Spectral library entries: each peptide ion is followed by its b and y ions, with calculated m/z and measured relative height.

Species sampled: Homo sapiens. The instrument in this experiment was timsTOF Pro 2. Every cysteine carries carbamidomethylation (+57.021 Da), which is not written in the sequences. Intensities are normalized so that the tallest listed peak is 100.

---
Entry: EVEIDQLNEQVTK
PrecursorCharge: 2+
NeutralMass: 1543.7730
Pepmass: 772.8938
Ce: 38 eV
moz: [248.160,358.161,471.245,959.516,604.330,714.330,1074.543,475.287,831.457,229.118,718.373,1187.627]
intensity: [100,73,67,61,57,50,48,46,43,42,41,34]
label: ["y2","b3","b4","y8","y5","b6","y9","y4","y7","b2","y6","y10"]

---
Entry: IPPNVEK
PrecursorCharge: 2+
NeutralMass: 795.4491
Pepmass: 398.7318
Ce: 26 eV
moz: [586.320,683.372,276.155,375.224,489.267]
intensity: [100,44,43,23,20]
label: ["y5","y6","y2","y3","y4"]

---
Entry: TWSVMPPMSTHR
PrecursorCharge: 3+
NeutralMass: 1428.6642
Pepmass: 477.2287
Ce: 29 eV
moz: [413.205,825.404,500.258,728.351,364.679,631.298,413.226,375.166,474.235,312.178,956.444]
intensity: [100,95,88,82,68,57,55,49,45,45,44]
label: ["y7^2","y7","y4","y6","y6^2","y5","y3","b3","b4","y2","y8"]

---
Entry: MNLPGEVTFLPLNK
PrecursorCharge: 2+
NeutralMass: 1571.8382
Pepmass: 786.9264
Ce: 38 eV
moz: [246.091,359.175,642.292,731.445,1117.625,471.293,513.249,931.561,1327.762,832.493,584.377,1214.678]
intensity: [100,91,68,65,59,58,58,56,45,43,43,33]
label: ["b2","b3","b6","y6","y10","y4","b5","y8","y12","y7","y5","y11"]

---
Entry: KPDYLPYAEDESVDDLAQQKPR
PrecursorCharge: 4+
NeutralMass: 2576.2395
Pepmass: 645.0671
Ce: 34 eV
moz: [617.329,628.833,850.908,727.421,750.868,478.270,714.382,877.445,1077.525,528.325,693.355,815.389,1256.659,656.384,1037.508,272.172,948.483,961.439,1070.559,400.267,840.505,932.440,439.226,955.532,504.245]
intensity: [100,78,65,54,54,50,48,48,47,44,42,37,37,35,35,28,27,27,25,25,24,24,22,20,17]
label: ["b5","y11^2","y15^2","y6","y13^2","y8^2","b6","b7","b9","y4","y12^2","y14^2","y11","y5","y18^2","y2","b8","b17^2","y9","y3","y7","y16^2","b7^2","y8","b4"]

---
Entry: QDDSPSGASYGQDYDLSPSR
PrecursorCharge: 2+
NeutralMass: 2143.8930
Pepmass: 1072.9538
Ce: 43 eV
moz: [1065.412,446.152,446.236,1387.612,1137.517,359.204,845.327,758.295]
intensity: [100,83,55,45,45,41,40,26]
label: ["b11","b4","y4","y12","y10","y3","b9","b8"]

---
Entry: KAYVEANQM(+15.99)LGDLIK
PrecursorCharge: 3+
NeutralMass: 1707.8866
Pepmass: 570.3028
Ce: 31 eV
moz: [658.413,545.329,591.314,662.351,805.449,462.271,776.394,373.281,904.452,526.247,467.257,452.730,363.203,388.701,488.308,933.507,403.228,296.160,331.679,725.356,329.710,582.790,1051.488,668.814,524.279,559.797,260.197,273.168,611.300,1047.550,624.319,673.853,781.898,1247.630,1336.620,1118.587,200.139,755.385,1164.572,1449.704,1346.698,1221.593]
intensity: [100,94,61,46,44,37,32,30,21,20,19,17,17,14,12,11,8,8,7,7,6,6,6,6,6,5,5,5,4,4,4,4,4,3,3,3,2,2,2,2,2,1]
label: ["y6","y5","b5","b6","y7","b4","b7","y3","b8","b9^2","y8^2","b8^2","b3","b7^2","y4","y8","y7^2","b5^2","b6^2","b13^2","y6^2","b10^2","b9","b12^2","y9^2","y10^2","y2","y5^2","b11^2","y9","y11^2","y12^2","b14^2","y11","b12","y10","b2","y13^2","b10","b13","y12","b11"]

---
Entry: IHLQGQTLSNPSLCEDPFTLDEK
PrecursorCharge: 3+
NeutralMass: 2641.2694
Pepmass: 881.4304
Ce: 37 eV
moz: [595.320,775.393,638.836,832.877,775.856,964.462,1253.535,1092.580,1248.589,605.314,891.505,849.435]
intensity: [100,95,94,83,72,61,57,55,49,35,22,5]
label: ["b11^2","b14^2","b12^2","y14^2","y13^2","y8","y10","b10","b22^2","y5","b8","y7"]